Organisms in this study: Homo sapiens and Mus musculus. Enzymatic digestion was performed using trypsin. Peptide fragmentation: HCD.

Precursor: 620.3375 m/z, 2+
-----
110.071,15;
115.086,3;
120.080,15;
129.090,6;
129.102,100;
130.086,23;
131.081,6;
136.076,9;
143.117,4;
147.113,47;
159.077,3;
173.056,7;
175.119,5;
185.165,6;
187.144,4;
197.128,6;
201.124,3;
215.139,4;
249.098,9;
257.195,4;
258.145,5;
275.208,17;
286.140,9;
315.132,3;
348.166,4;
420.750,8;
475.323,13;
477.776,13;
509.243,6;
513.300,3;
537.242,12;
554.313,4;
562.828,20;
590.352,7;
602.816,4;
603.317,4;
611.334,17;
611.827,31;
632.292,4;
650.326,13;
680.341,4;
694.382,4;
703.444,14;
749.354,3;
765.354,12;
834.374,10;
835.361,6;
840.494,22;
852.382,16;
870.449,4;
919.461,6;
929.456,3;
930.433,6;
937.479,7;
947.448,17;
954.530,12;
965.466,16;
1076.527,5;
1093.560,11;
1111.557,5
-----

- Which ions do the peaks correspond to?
  147.113  y1 +K
275.208  y2 +K
475.323  y4 +LS
258.145  b2 +KE
765.354  b7
965.466  b9 +LS
1093.560  b10 +K
129.102  y1-18
130.086  y1-17
257.195  y2-18
947.448  b9-18
1076.527  b10-17
937.479  a9
611.334  precursor-18^2+
611.827  precursor-17^2+
110.071  immonium H

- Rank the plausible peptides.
  KEGHPDTLSKK
Probability correct: 90%
Other contenders: KEGHPTDLSKK - 5%